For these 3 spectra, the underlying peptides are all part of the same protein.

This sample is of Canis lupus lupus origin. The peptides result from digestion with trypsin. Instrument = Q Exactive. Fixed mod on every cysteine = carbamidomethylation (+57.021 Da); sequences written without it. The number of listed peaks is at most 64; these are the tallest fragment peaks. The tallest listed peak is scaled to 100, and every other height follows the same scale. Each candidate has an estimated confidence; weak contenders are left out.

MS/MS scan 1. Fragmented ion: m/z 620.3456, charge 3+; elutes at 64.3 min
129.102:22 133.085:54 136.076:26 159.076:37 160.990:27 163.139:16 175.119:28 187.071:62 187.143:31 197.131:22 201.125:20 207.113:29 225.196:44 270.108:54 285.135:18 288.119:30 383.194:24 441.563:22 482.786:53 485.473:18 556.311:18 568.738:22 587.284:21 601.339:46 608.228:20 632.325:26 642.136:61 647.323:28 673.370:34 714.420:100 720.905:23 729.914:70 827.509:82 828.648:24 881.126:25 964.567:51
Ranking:
1. DATLLSFFHILNGAALR (confidence 99%)
Ions assigned:
mz,ion
714.420,y7
827.509,y8
729.914,y13++
187.071,b2
270.108,b3-H2O
482.786,y9++
964.567,y9
601.339,y6
159.076,a2
673.370,y12++
288.119,b3
175.119,y1
383.194,b4-H2O
720.905,y13-H2O++
201.125,internal-LS
285.135,internal-FH

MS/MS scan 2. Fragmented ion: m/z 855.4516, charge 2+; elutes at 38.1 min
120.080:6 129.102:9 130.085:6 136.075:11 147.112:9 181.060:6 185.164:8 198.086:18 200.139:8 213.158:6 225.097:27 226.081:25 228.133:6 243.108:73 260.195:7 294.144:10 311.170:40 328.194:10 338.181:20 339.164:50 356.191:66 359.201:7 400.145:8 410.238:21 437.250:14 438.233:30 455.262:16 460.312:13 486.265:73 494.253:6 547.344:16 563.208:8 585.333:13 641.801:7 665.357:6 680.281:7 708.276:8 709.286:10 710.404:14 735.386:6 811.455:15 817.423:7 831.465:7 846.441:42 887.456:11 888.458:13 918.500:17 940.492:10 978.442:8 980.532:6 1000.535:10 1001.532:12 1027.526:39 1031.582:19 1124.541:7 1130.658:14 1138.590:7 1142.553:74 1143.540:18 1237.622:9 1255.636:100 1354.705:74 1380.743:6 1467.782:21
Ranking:
1. QNIVLDSETYSSLIK (confidence 99%)
Ions assigned:
mz,ion
1255.636,y11
1142.553,y10
1354.705,y12
243.108,b2
356.191,b3
339.164,b3-NH3
846.441,parent-H2O++
1027.526,y9
438.233,b4-NH3
225.097,b2-H2O
226.081,b2-NH3
1467.782,y13
338.181,b3-H2O
547.344,y5
455.262,b4
811.455,y7
710.404,y6
437.250,b4-H2O
460.312,y4
136.075,imm Y
940.492,y8
328.194,a3
129.102,y1-H2O
147.112,y1
1237.622,y11-H2O
200.139,internal-NI-CO
185.164,internal-IV-CO
260.195,y2
1124.541,y10-H2O
130.085,y1-NH3
665.357,b6-H2O
213.158,internal-IV
228.133,internal-NI

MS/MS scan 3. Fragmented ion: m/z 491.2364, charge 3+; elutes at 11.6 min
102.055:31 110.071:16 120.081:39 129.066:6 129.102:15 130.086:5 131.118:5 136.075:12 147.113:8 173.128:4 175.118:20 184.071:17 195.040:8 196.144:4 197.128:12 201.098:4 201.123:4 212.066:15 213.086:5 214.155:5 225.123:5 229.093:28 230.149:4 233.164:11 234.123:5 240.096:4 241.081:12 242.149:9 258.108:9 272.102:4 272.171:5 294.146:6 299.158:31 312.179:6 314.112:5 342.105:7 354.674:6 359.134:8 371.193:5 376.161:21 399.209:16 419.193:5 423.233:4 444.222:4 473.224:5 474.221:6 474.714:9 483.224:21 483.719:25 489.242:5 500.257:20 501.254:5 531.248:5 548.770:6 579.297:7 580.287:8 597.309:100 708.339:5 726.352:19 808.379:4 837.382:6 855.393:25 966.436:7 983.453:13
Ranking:
1. NNFLQEEPTSHR (confidence 99%)
Ions assigned:
mz,ion
597.309,y5
120.081,imm F
102.055,imm E
299.158,y5++
229.093,b2
855.393,y7
483.719,y8-NH3++
376.161,b3
175.118,y1
500.257,y4
726.352,y6
399.209,y3
110.071,imm H
212.066,b2-NH3
983.453,y8
242.149,internal-LQ
258.108,internal-QE
580.287,y5-NH3
359.134,b3-NH3
579.297,y5-H2O
312.179,y2
354.674,y6-H2O++
548.770,y9++
837.382,y7-H2O
419.193,y7-H2O++
708.339,y6-H2O
371.193,internal-LQE
214.155,internal-LQ-CO
489.242,b4
240.096,internal-QE-H2O
201.098,a2

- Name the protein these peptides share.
  Leucine-rich PPR motif-containing protein, mitochondrial (LRPPRC, A0A8C0NJH3).

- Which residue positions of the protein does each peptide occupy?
  NNFLQEEPTSHR (66-77), DATLLSFFHILNGAALR (796-812), QNIVLDSETYSSLIK (1073-1087).

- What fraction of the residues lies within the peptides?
  Of 1406 residues, they cover 44 (3%).